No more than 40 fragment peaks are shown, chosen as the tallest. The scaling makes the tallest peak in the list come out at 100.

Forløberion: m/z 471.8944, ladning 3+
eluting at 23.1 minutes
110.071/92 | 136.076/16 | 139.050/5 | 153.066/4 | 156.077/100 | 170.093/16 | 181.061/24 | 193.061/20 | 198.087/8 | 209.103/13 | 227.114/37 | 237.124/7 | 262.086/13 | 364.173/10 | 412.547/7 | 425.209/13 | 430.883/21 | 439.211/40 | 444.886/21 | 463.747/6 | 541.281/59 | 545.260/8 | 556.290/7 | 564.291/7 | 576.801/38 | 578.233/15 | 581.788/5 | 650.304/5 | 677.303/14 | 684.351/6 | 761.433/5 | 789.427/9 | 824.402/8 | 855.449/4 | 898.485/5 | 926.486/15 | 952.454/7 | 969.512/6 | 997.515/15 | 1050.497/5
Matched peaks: 110.07 is imm(H); 136.08 is imm(Y); 156.08 is y1; 198.09 is b2-CH4SO; 209.10 is y2-H2O; 227.11 is y2; 262.09 is b2; 364.17 is y3; 541.28 is y9²⁺; 564.29 is y5; 576.80 is y10²⁺; 824.40 is y7; 1050.50 is b9
Likeliest peptide: NM[+15.9949]ATRPYSIHAH (99%)
Modifications: oxidation on M2
Chemical formula: C60H92N20O18S
Error: -0.4 ppm
Matched intensity: 57%
Source protein: Ceruloplasmin (CP, P00450)
Protein's organism: Homo sapiens
Precursor neutral mass: 1412.661 Da

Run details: Sample: Homo sapiens. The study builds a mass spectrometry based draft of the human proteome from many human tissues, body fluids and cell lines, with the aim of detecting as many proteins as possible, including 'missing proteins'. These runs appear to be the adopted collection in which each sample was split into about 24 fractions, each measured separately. Fragmented using HCD.